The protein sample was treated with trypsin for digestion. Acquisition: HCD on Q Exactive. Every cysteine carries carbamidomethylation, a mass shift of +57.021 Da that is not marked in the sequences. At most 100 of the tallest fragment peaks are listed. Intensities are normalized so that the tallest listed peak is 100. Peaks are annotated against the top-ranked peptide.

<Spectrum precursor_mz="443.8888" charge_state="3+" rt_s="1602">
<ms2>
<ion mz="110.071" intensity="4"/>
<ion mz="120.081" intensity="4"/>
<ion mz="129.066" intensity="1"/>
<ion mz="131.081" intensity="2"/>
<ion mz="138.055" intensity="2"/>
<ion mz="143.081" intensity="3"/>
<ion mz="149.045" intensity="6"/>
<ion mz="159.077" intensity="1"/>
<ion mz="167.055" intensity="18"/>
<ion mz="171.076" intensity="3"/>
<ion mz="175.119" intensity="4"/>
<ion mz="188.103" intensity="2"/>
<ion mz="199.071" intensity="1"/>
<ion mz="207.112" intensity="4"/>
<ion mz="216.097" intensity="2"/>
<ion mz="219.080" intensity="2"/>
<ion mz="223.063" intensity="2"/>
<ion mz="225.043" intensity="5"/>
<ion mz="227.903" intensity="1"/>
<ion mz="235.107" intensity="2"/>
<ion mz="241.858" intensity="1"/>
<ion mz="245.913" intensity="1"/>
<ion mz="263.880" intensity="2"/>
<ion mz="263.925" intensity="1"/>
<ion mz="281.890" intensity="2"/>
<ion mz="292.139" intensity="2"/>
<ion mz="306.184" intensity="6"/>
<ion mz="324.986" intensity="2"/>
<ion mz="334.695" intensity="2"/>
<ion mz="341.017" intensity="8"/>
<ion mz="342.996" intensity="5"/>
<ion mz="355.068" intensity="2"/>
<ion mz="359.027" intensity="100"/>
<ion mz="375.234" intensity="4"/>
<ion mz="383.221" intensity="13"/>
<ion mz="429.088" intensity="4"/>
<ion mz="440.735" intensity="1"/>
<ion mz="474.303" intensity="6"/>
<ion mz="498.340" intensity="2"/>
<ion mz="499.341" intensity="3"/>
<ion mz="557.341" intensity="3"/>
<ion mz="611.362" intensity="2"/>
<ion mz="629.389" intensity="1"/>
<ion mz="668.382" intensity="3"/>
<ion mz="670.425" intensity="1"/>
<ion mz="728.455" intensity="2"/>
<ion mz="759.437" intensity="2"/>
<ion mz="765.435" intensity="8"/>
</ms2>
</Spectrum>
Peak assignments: y7(2+) 383.221, y7 765.435, y4 474.303, y5(2+) 306.184, imm(F) 120.081, y3 375.234, imm(H) 110.071, y1 175.119, y6 668.382, y6(2+) 334.695, a2 188.103, y5 611.362, b2 216.097, internal PGH 292.139, b2-NH3 199.071, y8(2+) 440.735
First choice: NTSFDPGHVSIR, 0.99
Mass error: -2.1 ppm; Matched intensity: 25%; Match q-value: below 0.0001; Neutral mass: 1328.645 Da; Order not fixed by the main ion series: N1-T2, S3-F4, S10-I11